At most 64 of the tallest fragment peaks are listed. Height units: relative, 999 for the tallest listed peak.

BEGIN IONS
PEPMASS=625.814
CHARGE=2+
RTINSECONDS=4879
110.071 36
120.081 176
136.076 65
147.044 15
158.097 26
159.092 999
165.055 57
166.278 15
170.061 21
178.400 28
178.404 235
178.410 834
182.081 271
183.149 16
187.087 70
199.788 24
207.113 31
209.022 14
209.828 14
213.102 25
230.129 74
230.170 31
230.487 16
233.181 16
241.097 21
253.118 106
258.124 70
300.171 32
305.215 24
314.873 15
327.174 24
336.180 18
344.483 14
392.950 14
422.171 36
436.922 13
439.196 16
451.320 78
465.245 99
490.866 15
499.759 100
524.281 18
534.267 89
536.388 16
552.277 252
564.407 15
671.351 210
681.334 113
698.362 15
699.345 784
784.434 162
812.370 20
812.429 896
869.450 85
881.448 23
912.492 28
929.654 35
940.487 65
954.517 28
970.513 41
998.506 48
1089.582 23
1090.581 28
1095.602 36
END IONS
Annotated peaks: y1 (182.081), y2 (253.118), y3 (439.196), b1 (465.245), b2 (552.277), b3 (699.345), b4 (812.429), b5 (998.506), b2-H2O (534.267), b3-H2O (681.334), a2 (524.281), a3 (671.351), a4 (784.434), a5 (970.513), int. WA-CO (230.129), int. WA (258.124), int. LW (300.171), imm F (120.081), imm Y (136.076), imm W (159.092), whole tag (305.215)
Candidate peptides: {"[+304.2071]-C[+57.0215]SFLWAY": "95%"}
Modifications: a TMTpro tag on the N-terminus and carbamidomethylation on C1; Elemental formula: C54[13C]7H84N10[15N]2O14S; Monoisotopic mass: 1249.6126 Da; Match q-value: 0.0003; Species: Homo sapiens; Neutral mass: 1249.613 Da; Termini: one end was not made by the enzyme; Residues the ladder does not order: none

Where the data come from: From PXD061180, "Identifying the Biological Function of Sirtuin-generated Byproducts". This one is from Homo sapiens. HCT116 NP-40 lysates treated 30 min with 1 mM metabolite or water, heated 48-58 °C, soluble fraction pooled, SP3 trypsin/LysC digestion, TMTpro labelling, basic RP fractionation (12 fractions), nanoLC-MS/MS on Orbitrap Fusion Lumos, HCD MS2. The digesting enzyme was trypsin. The instrument in this experiment was Orbitrap Fusion Lumos; ions were fragmented by HCD.